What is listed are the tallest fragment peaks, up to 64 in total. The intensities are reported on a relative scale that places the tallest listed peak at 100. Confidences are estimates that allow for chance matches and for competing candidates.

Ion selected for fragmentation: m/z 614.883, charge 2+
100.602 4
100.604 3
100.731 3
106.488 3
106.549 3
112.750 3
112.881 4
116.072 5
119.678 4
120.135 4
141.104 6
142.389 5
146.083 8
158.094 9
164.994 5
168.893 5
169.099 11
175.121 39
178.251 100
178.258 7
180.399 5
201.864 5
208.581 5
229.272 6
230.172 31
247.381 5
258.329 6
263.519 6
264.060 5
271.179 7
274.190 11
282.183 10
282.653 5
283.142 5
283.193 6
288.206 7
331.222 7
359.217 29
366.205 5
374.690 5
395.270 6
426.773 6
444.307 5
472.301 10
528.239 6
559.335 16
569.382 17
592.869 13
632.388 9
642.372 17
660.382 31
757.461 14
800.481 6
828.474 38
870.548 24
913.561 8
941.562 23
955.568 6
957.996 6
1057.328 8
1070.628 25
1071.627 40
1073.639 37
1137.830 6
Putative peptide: [TMT6plex]-ELSTPALIR
How sure: 99%
Alternatives: none found
PTMs: a TMT 6/10/11-plex tag on the N-terminus
Molecular formula: C52[13C]4H98N13[15N]O16
Intensity explained: 47%
Bond coverage: 7 of 8
Order not fixed by the main ion series: P5-A6
Marked peaks: 175.121 -> y1 | 828.474 -> b6 | 230.172 -> cleaved tag | 660.382 -> b4 | 359.217 -> b1 | 870.548 -> y8 | 941.562 -> b7 | 642.372 -> b4-H2O | 569.382 -> y5 | 559.335 -> b3 | 757.461 -> y7 | 282.183 -> PAL internal | 472.301 -> b2 | 158.094 -> y1-NH3 | 632.388 -> a4 | 913.561 -> a7 | 288.206 -> y2 | 331.222 -> a1 | 271.179 -> y2-NH3 | 800.481 -> a6 | 395.270 -> PALI internal | 426.773 -> y8-H2O++ | 444.307 -> a2

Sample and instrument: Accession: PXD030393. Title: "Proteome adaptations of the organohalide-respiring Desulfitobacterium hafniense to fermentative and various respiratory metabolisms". This sample is of Desulfitobacterium hafniense DCB-2 origin. Experimental condition: strain: DCB-2; material: cells; extract: OFF-Gel peptide fraction; fraction: 08. Proteins were proteolysed with trypsin. Fragmentation by HCD; spectra measured on Orbitrap Fusion Lumos.